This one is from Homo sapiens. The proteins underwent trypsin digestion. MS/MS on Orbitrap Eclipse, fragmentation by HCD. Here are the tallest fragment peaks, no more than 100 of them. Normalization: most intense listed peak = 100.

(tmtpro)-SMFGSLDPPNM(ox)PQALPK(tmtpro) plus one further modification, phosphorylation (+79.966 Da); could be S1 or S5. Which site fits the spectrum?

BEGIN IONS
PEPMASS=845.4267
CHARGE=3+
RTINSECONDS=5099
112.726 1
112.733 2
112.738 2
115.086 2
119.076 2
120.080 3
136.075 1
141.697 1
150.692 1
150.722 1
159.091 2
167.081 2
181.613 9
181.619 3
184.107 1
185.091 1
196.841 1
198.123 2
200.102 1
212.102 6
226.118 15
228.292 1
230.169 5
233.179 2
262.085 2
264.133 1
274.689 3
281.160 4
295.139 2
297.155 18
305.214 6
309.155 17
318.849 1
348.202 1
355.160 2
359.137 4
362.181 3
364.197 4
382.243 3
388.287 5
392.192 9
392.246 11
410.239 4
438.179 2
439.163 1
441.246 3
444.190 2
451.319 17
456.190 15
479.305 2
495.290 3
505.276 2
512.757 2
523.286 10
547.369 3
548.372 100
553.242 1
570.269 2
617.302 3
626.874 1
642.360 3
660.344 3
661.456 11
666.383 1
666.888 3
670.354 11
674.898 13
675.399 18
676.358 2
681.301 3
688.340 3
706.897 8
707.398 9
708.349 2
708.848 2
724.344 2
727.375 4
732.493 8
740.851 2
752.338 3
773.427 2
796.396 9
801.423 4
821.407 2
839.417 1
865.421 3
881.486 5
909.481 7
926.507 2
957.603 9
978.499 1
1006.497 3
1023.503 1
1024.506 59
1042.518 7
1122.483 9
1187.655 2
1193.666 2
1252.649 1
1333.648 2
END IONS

S5, not S1, is consistent with b1 at 392.246, b2 at 523.286 and b3 at 670.354. site: S5 | peptide: (tmtpro)-SMFGS(ph)LDPPNM(ox)PQALPK(tmtpro).

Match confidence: secure, 99%
Interpreted peaks: 451.32 y1, 548.37 y2, 274.69 y2^2+, 661.46 y3, 732.49 y4, 957.60 y6, 479.31 y6^2+, 706.90 y10^2+, 1006.50 y15^2+, 392.25 b1, 523.29 b2, 670.35 b3, 727.38 b4, 1122.48 b7, 674.90 y10-CH4SO^2+, 505.28 b2-H2O, 796.40 b5-H3PO4, 909.48 b6-H3PO4, 1024.51 b7-H3PO4, 495.29 a2, 642.36 a3, 839.42 precursor-H2O^3+, 184.11 int. PN-CO, 198.12 int. PQ-CO, 200.10 int. QA, 212.10 int. PN, 226.12 int. PQ, 262.09 int. NM(ox), 297.16 int. PQA, 309.16 int. PPN, 359.14 int. PNM(ox), 410.24 int. PQAL, 444.19 int. M(ox)PQA, 456.19 int. PPNM(ox), 553.24 int. PPNM(ox)P, 681.30 int. PPNM(ox)PQ, 120.08 immonium F, 305.21 cleaved tag, 675.40 y10-CH4SO^2+ isotope, 707.40 y10^2+ isotope